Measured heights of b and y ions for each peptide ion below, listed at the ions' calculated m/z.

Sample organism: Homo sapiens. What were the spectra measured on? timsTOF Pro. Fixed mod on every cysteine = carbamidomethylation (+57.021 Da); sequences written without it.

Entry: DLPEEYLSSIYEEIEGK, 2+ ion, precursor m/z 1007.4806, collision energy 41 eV
(333.177,755) "y(3)" | (446.261,670) "y(4)" | (575.304,1000) "y(5)"
(584.256,792) "b(5)" | (747.320,509) "b(6)" | (867.409,632) "y(7)"
(980.494,481) "y(8)" | (1067.526,538) "y(9)" | (1154.558,500) "y(10)"
(1267.642,189) "y(11)"

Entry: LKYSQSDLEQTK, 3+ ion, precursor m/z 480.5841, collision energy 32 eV
(248.160,689) "y(2)" | (405.250,298) "b(3)" | (492.282,583) "b(4)"
(505.262,331) "y(4)" | (618.346,1000) "y(5)" | (820.405,252) "y(7)"
(822.399,311) "b(7)" | (935.483,530) "b(8)"

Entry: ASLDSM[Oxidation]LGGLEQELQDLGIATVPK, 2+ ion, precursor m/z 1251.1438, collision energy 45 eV
(387.187,620) "b(4)" | (444.282,600) "y(4)" | (515.319,1000) "y(5)"
(685.424,490) "y(7)" | (734.339,220) "b(7)" | (791.360,590) "b(8)"
(798.508,860) "y(8)" | (913.535,840) "y(9)" | (961.466,590) "b(10)"
(1041.594,400) "y(10)" | (1090.509,100) "b(11)" | (1218.567,650) "b(12)"
(1411.779,460) "y(13)"

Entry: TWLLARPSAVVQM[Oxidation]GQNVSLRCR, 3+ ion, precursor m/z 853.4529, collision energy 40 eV
(401.218,773) "b(3)" | (514.302,1000) "b(4)" | (585.340,880) "b(5)"
(987.510,653) "y(17)^2" | (1023.028,960) "y(18)^2" | (1032.537,133) "y(8)"
(1079.570,920) "y(19)^2"

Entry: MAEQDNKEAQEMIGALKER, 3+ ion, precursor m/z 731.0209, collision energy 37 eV
(332.127,800) "b(3)" | (337.203,982) "y(6)^2" | (432.257,904) "y(3)"
(460.186,565) "b(4)" | (545.341,409) "y(4)" | (573.248,974) "b(10)^2"
(575.213,652) "b(5)" | (637.770,1000) "b(11)^2" | (673.399,722) "y(6)"
(751.903,713) "y(13)^2" | (786.483,626) "y(7)" | (808.925,809) "y(14)^2"
(866.438,600) "y(15)^2" | (917.524,730) "y(8)" | (946.393,383) "b(8)"
(994.989,435) "y(17)^2" | (1017.431,226) "b(9)" | (1030.507,348) "y(18)^2"
(1046.566,600) "y(9)" | (1274.532,530) "b(11)" | (1405.572,356) "b(12)"

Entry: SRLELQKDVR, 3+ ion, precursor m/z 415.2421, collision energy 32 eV
(244.140,159) "b(2)" | (274.187,294) "y(2)" | (357.224,466) "b(3)"
(389.214,194) "y(3)" | (486.267,1000) "b(4)" | (517.309,216) "y(4)"
(599.351,172) "b(5)" | (758.452,186) "y(6)"

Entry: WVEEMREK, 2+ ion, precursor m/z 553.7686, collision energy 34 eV
(563.297,1000) "y(4)" | (675.281,956) "b(5)" | (692.340,279) "y(5)"
(821.382,926) "y(6)" | (920.451,574) "y(7)"

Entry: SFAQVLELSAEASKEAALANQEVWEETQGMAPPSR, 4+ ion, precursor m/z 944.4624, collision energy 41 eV
(359.204,341) "y(3)" | (456.257,1000) "y(4)" | (527.294,157) "y(5)"
(533.272,147) "b(5)" | (715.356,258) "y(7)" | (744.351,309) "y(13)^2"
(843.414,336) "y(8)" | (866.941,286) "b(17)^2" | (944.462,788) "y(9)"
(975.515,203) "b(9)" | (1073.504,226) "y(10)" | (1080.053,364) "b(21)^2"
(1388.626,240) "y(12)" | (1487.695,263) "y(13)" | (1624.774,41) "b(30)^2"

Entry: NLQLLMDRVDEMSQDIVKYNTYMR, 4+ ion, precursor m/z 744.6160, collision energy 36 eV
(469.223,473) "y(3)" | (488.239,1000) "y(7)^2" | (537.774,860) "y(8)^2"
(651.829,186) "y(10)^2" | (684.313,388) "y(5)" | (715.858,504) "y(11)^2"
(759.375,760) "y(12)^2" | (847.377,644) "y(6)" | (946.930,70) "y(15)^2"
(975.472,364) "y(7)" | (1074.540,465) "y(8)" | (1254.090,442) "y(20)^2"
(1302.651,550) "y(10)"

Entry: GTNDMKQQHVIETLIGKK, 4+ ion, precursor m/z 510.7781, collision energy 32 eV
(445.313,769) "y(4)" | (520.733,863) "b(9)^2" | (558.397,496) "y(5)"
(570.267,1000) "b(10)^2" | (691.330,863) "b(12)^2" | (761.459,649) "y(13)^2"
(788.488,265) "y(7)" | (903.399,436) "b(8)" | (1040.458,205) "b(9)"

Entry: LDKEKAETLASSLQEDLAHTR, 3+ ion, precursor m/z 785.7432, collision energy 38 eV
(276.167,378) "y(2)" | (413.226,520) "y(3)" | (484.263,441) "y(4)"
(485.241,551) "y(8)^2" | (541.783,803) "y(9)^2" | (585.299,960) "y(10)^2"
(593.819,1000) "b(11)^2" | (597.347,378) "y(5)" | (637.335,960) "b(12)^2"
(712.374,189) "y(6)" | (757.907,378) "b(14)^2" | (841.416,449) "y(7)"
(871.439,693) "y(16)^2" | (935.487,701) "y(17)^2" | (969.475,409) "y(8)"
(1064.056,646) "y(19)^2" | (1082.559,914) "y(9)" | (1091.055,71) "b(20)^2"
(1099.599,614) "b(10)" | (1256.623,575) "y(11)"

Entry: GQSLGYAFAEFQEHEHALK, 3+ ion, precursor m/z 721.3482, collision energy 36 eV
(273.119,475) "b(3)" | (331.234,570) "y(3)" | (468.293,570) "y(4)"
(496.251,639) "y(8)^2" | (597.336,583) "y(5)" | (634.307,842) "y(10)^2"
(669.826,551) "y(11)^2" | (743.360,424) "y(12)^2" | (778.878,367) "y(13)^2"
(888.921,747) "y(15)^2" | (988.979,1000) "y(17)^2" | (991.496,146) "y(8)"
(1138.564,304) "y(9)" | (1267.607,475) "y(10)" | (1338.644,475) "y(11)"

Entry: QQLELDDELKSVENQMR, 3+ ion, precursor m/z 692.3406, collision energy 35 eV
(257.124,601) "b(2)" | (370.208,365) "b(3)" | (496.253,1000) "y(8)^2"
(617.316,607) "y(10)^2" | (677.304,641) "y(5)" | (727.362,303) "b(6)"
(732.343,455) "y(12)^2" | (776.372,393) "y(6)" | (788.885,376) "y(13)^2"
(853.407,461) "y(14)^2" | (863.404,427) "y(7)" | (909.949,657) "y(15)^2"
(971.432,371) "b(8)" | (991.499,303) "y(8)" | (1104.583,219) "y(9)"
(1348.653,320) "y(11)" | (1463.679,287) "y(12)"